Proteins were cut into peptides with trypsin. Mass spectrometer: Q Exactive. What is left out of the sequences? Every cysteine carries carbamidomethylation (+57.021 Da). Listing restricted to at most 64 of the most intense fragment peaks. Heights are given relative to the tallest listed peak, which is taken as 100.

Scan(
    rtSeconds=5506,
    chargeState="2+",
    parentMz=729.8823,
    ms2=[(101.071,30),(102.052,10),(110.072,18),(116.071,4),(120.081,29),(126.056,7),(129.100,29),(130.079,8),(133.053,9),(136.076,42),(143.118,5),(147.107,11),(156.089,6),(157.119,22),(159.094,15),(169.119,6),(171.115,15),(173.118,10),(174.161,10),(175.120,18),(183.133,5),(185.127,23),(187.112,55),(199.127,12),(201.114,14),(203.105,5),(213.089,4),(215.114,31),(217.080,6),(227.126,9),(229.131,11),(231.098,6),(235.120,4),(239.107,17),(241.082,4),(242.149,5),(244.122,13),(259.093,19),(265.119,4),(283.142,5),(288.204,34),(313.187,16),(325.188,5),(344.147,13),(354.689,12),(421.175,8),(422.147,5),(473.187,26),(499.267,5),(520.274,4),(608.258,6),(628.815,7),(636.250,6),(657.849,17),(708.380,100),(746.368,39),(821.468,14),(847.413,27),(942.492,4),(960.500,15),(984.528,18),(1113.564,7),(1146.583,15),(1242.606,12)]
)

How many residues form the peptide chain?
Number of residues: 13.

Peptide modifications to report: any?
No, there is none to report.

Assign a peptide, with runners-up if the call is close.
ALQWLTPEQTSGK
Match probability: 0.99
Next best: none in contention

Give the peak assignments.
520.274 y5; 746.368 y7; 847.413 y8; 960.500 y9; 1146.583 y10; 185.127 b2; 313.187 b3; 499.267 b4; 942.492 y9-H2O; 628.815 y11-H2O++; 101.071 Imm-Q; 159.094 Imm-W

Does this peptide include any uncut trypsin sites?
Missed cleavages: none.

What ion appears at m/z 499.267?
For m/z 499.267, the assignment is b4: the first 4 residues (ALQW), charge 1+.